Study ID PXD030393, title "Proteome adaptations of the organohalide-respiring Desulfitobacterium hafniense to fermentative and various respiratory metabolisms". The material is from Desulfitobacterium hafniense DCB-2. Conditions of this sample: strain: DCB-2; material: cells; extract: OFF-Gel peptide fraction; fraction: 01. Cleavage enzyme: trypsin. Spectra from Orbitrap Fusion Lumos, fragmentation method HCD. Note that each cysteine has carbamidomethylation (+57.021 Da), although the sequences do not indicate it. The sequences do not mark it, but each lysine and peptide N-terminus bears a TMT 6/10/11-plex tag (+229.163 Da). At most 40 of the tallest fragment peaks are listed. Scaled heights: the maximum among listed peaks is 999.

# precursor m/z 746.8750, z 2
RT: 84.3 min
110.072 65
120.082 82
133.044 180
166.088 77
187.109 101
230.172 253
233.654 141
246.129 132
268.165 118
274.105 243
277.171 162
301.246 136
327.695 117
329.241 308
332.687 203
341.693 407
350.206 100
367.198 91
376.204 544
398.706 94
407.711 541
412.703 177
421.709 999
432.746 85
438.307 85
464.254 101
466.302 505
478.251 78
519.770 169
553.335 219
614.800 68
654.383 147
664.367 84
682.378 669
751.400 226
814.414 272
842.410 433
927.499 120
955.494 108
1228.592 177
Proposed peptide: VHSECLTGDVF (0.99)
Calculated mass: 1491.7231 Da | Error: +8.3 ppm | Explained intensity: 64% | Backbone bonds with an ion: 8 of 10 | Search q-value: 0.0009 | Taxon: Desulfitobacterium hafniense | Measured neutral mass: 1491.735 Da | Cleavage: one end was not made by the enzyme
Marked peaks: {"imm H": 110.07, "imm F": 120.08, "imm C(cam)": 133.04, "y1": 166.09, "whole tag": 230.17, "internal TGD": 274.11, "a1": 301.25, "b1": 329.24, "b5-H2O++": 412.70, "b5++": 421.71, "a2": 438.31, "b2": 466.30, "b6++": 478.25, "b7-H2O++": 519.77, "b3": 553.34, "b9++": 614.80, "a4": 654.38, "b4-H2O": 664.37, "b4": 682.38, "a5": 814.41, "b5": 842.41, "a6": 927.50, "b6": 955.49, "b9": 1228.59}